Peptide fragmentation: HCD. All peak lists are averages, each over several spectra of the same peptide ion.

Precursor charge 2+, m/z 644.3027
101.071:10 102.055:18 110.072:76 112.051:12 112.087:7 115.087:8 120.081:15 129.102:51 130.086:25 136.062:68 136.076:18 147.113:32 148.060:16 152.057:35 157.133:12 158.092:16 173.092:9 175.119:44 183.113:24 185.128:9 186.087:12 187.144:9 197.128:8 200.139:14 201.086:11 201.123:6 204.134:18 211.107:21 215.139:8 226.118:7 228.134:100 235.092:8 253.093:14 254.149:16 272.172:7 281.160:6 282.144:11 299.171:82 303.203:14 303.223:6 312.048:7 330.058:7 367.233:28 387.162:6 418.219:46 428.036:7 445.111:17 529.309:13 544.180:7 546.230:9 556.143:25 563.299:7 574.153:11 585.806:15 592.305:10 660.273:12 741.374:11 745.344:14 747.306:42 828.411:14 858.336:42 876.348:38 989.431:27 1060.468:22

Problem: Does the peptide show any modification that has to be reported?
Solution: Yes. To report: phosphorylation on Y8.

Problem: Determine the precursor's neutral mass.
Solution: 1286.591 Da; that is (m/z − 1.00728) times 2.

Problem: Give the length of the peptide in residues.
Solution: 11 residues.

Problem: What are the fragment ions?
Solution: 147.11 y1+, 204.13 y2+, 303.20 y3+, 546.23 y4+, 660.27 y5+, 747.31 y6+, 876.35 y7+, 989.43 y8+, 1060.47 y9+, 228.13 b2+, 299.17 b3+, 129.10 y1-H2O+, 130.09 y1-NH3+, 858.34 y7-H2O+, 211.11 b2-NH3+, 281.16 b3-H2O+, 282.14 b3-NH3+, 200.14 a2+, 157.13 AI-CO internal, 158.09 NA-CO internal, 185.13 AI internal, 186.09 NA internal, 445.11 SNY[+79.9663] internal, 544.18 SNY[+79.9663]V internal, 574.15 ESNY[+79.9663] internal, 102.06 E immonium, 136.08 Y immonium

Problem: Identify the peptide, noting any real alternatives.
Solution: LNAIESNY[+79.9663]VGK [99%]

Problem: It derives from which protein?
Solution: L-cystine transporter TcyP (tcyP, P77529), residues 147 to 157.

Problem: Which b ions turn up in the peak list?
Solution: b2 and b3.

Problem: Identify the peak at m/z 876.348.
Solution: The signal at m/z 876.348 is annotated y7+: the last 7 residues (ESNYVGK), charge 1+.